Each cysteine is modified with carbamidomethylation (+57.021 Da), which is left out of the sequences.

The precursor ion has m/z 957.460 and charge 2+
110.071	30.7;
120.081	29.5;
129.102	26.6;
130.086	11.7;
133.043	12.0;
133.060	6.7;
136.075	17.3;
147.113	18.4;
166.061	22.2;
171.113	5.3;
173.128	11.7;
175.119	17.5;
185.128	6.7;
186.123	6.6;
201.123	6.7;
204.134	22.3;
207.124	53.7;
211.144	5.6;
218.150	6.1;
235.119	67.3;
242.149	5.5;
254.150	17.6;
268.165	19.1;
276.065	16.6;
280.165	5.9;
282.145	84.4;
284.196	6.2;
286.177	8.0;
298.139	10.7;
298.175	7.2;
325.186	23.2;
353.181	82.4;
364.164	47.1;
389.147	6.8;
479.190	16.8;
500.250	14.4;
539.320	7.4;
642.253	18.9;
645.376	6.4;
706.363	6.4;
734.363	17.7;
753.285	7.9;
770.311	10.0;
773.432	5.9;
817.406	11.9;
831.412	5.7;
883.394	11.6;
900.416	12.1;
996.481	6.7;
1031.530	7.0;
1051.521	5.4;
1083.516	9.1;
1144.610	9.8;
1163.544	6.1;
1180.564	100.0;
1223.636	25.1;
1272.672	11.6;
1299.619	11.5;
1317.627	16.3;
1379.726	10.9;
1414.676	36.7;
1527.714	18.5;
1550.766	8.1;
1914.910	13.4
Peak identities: y1 +K at 147.113, y2 +G at 204.134, y3 +C at 364.164, y4 +D at 479.190, y5 +Y at 642.253, y6 +Q at 770.311, y7 +L at 883.394, y8 +L at 996.481, y9 +S at 1083.516, y10 +P at 1180.564, y11 +H at 1317.627, y12 +P at 1414.676, b3 +(pyro)-QAV at 282.145, b4 +A at 353.181, b5 +F at 500.250, b7 +PH at 734.363, b8 +P at 831.412, b10 +SL at 1031.530, b11 +L at 1144.610, b12 +Q at 1272.672, b14 +YD at 1550.766, y1-H2O at 129.102, y1-NH3 at 130.086, y2-H2O at 186.123, y6-NH3 at 753.285, y10-NH3 at 1163.544, y11-H2O at 1299.619, a3 at 254.150, a4 at 325.186, a7 at 706.363, int. AV at 171.113, int. SL-CO at 173.128, int. SL at 201.123, int. PH-CO at 207.124, int. PH at 235.119, int. LQ at 242.149, int. DC at 276.065, int. PSL-H2O at 280.165, int. PSL at 298.175, int. PSLLQ at 539.320, imm H at 110.071, imm F at 120.081, imm C(cam) at 133.043, imm Y at 136.075
Best hit: (pyro)-QAVAFPHPSLLQYDCGK, probability 99%
Molecular formula: C87H128N22O25S | Monoisotopic mass: 1912.9142 Da | Matched intensity: 81% | Bonds covered: 14 of 16 | Neutral mass: 1912.905 Da

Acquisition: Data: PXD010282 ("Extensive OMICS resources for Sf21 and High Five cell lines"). The study's record names Spodoptera frugiperda and Trichoplusia ni. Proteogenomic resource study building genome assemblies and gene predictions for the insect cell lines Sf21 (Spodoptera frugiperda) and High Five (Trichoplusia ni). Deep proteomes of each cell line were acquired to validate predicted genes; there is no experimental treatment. Sample details: strain: Sf21; material: cells; extract: tryptic peptides, high pH reversed-phase prefractionated; method: MaxQuant Andromeda peak list, HCD FTMS. The protein sample was treated with trypsin for digestion. Note that fragments of known charge are reported as if singly charged.